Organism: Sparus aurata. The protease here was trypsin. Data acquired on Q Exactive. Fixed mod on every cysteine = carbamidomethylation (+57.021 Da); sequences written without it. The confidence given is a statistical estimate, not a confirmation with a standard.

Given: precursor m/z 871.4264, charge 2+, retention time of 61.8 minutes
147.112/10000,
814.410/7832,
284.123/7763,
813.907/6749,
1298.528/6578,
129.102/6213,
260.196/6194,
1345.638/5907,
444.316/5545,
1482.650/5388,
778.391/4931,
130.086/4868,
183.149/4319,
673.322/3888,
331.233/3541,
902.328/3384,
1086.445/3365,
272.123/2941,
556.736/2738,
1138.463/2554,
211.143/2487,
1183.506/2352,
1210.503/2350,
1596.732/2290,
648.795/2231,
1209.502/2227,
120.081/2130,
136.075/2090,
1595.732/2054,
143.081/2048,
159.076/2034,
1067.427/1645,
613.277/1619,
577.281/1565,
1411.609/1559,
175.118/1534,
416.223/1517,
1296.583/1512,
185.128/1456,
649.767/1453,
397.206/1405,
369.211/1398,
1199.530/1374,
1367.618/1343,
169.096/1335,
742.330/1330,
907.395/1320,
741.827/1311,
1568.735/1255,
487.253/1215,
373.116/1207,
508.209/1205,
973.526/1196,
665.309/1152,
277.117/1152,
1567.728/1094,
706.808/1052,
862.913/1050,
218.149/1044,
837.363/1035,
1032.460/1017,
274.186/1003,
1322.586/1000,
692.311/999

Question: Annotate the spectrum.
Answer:
y1: 147.112
y2: 260.196
y3: 331.233
y4: 444.316
y8: 973.526
y11: 1345.638
y11^2: 673.322
y13^2: 778.391
y14^2: 813.907
b3: 284.123
b4: 397.206
b10: 1183.506
b11: 1298.528
b11^2: 649.767
b12: 1411.609
b13: 1482.650
b13^2: 741.827
b14: 1595.732
y1-H2O: 129.102
y1-NH3: 130.086
a2: 159.076
a4: 369.211
a14: 1567.728
parent-NH3^2: 862.913
internal-AP: 169.096
internal-PL-CO: 183.149
internal-IA: 185.128
internal-PL: 211.143
internal-PCD: 373.116
b13^2+i: 742.330
y14^2+i: 814.410
a14+i: 1568.735
b14+i: 1596.732

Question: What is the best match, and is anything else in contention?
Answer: DAPLPCDREEDIAIK
Estimated probability: 99%
Runners-up: nothing close
Probable co-eluting peptide: AAEFLAACASGDTEEAK [z=2] - b2 143.081, y2 218.149, b3 272.123, y5 577.281, y6 692.311, y9 907.395, y10 1067.427, y11 1138.463, y12 1209.502, y13 1322.586